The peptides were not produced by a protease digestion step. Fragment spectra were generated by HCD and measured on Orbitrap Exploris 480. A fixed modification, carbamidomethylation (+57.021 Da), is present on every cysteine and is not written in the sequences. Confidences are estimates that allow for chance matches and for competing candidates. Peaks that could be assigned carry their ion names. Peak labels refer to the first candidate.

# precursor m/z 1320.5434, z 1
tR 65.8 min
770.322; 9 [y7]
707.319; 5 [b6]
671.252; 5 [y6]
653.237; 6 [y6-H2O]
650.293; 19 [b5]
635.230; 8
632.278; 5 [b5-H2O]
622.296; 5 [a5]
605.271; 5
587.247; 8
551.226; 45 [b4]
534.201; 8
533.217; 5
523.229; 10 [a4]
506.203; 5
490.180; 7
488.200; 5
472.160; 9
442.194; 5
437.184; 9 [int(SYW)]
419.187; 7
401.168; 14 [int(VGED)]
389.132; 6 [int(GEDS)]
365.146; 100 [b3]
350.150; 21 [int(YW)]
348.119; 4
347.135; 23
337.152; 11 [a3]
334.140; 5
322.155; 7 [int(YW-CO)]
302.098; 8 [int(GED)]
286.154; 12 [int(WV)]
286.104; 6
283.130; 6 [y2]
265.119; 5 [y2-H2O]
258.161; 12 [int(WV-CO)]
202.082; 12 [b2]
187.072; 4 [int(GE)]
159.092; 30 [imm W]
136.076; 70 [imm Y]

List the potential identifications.
NSYWVGEDSTY (prob. 99%)

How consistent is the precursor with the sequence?
The computed m/z is 1320.5379; the error is therefore +4.2 ppm.

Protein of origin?
Large ribosomal subunit protein eL15 (RPL15, P61313), residues 117 to 127.

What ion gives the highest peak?
The ion b3 accounts for m/z 365.146: the first 3 residues (NSY), charge 1+.

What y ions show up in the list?
y2, y6 and y7.